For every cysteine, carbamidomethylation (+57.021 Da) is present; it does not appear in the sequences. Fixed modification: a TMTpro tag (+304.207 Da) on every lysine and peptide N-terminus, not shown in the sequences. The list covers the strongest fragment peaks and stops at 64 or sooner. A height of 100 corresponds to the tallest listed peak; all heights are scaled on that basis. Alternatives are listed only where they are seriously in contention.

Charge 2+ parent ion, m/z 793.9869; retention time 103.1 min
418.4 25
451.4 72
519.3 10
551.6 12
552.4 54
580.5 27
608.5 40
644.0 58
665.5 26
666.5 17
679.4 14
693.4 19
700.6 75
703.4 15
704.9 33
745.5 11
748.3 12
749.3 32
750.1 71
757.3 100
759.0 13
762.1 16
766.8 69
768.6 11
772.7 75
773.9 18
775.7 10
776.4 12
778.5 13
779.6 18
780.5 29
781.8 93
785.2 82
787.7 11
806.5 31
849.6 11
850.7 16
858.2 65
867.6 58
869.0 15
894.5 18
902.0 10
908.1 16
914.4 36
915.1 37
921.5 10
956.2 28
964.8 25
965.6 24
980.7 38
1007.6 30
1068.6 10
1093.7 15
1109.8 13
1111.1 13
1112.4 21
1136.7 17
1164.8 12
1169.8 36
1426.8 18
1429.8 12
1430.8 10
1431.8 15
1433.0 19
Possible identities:
1) LTFDLIEK - 0.99
PTMs: only the fixed ones
Calculated mass: 1585.9576 Da
Precursor error: +1.0 ppm
Matched intensity: 26%
Cleavages seen: 7 of 7
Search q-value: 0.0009
Source protein: Protein TANC2 (TANC2, Q9HCD6)
Protein's organism: Homo sapiens
Measured neutral mass: 1585.959 Da
Ions assigned:
781.8 b4
785.2 parent-18^2
451.4 y1
1169.8 y7
806.5 y4
1007.6 b6
580.5 y2
418.4 b1
693.4 y3
894.5 b5
1136.7 b7
519.3 b2
921.5 y5
1068.6 y6

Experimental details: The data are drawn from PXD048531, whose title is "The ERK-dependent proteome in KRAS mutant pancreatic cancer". The sample is from Homo sapiens. Sample details: material: cultured cells; health: pancreatic ductal adenocarcinoma (KRAS mutant); extract: total peptides (global proteome); multiplexed conditions: SCH772984 1 uM vs vehicle (DMSO), 1 h and 24 h; fraction: 16. Digestion protease: trypsin. Instrument: Orbitrap Fusion Lumos, CID. Fragment m/z values are accurate only to about 0.5.